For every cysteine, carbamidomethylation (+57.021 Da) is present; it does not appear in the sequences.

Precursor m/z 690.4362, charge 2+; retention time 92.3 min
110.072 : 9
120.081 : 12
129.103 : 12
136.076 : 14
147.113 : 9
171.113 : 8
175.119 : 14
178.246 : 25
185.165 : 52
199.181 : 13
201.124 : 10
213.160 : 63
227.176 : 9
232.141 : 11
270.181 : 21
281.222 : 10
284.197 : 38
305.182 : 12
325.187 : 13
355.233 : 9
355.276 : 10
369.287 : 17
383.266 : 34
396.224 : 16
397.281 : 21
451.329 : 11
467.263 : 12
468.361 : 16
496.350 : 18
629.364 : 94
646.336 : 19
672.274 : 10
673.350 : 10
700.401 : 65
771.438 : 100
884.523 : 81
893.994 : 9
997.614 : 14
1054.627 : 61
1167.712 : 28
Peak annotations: 147.113 = y1 +K | 305.182 = y3 +AS | 629.364 = y6 +PNL | 700.401 = y7 +A | 771.438 = y8 +A | 884.523 = y9 +L | 997.614 = y10 +L | 1054.627 = y11 +G | 1167.712 = y12 +L | 213.160 = b2 +VL | 383.266 = b4 +LG | 496.350 = b5 +L | 129.103 = y1-H2O | 185.165 = a2 | 171.113 = int. LG | 199.181 = int. LL-CO | 227.176 = int. LL | 284.197 = int. LLG | 325.187 = int. PNL | 355.233 = int. GLLA | 396.224 = int. APNL | 397.281 = int. LLGL
Putative IDs: {"VLLGLLAAPNLASK": "confident"}
Elemental formula: C64H114N16O17
Calculated mass: 1378.8548 Da
Precursor error: +2.2 ppm
Explained intensity: 76%
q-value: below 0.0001

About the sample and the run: In terms of species, the sample is from Moorella thermoacetica ATCC 39073. Recorded for this sample: strain: ATCC 39073. Protease used: trypsin. Acquisition: HCD on Orbitrap Fusion Lumos.